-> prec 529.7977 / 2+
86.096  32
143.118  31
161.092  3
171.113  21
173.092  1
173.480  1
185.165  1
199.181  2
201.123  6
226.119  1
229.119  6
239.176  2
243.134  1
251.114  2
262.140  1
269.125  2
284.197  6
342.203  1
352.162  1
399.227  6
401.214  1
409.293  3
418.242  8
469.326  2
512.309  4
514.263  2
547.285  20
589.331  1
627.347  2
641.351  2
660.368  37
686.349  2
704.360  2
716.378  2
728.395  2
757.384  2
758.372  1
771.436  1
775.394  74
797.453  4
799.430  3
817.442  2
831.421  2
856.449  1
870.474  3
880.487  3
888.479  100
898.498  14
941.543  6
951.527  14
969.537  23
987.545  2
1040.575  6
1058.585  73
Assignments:
y2	161.092
y3	262.140
y4	418.242
y5	547.285
y6	660.368
y7	775.394
y8	888.479
y9	987.545
b2	171.113
b3	284.197
b4	399.227
b5	512.309
b6	641.351
b7	797.453
b8	898.498
b9	969.537
y4-NH3	401.214
y7-H2O	757.384
y7-NH3	758.372
y8-H2O	870.474
b8-H2O	880.487
b9-H2O	951.527
a2	143.118
a9	941.543
p	1058.585
int TA	173.092
int ID-CO	201.123
int ID	229.119
int IE	243.134
int IDI	342.203
int DIER	514.263
imm. L/I	86.096
Top candidate: AVIDIERTAA (prob. 99%)
Chemical formula: C45H79N13O16 | Explained intensity: 92% | Species: Homo sapiens | Order taken from the database: none

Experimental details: The sample was sourced from Homo sapiens. Sample conditions: run type: fraction series; strain: SK-N-MC expressing HLA-A*02:01; material: cells; health: Ewing sarcoma; treatment: untreated; extract: HLA class I peptides (bb7.2 immunoprecipitation); fraction: 6. No digest: the peptides were measured without adding a protease. MS/MS acquired on Orbitrap Fusion.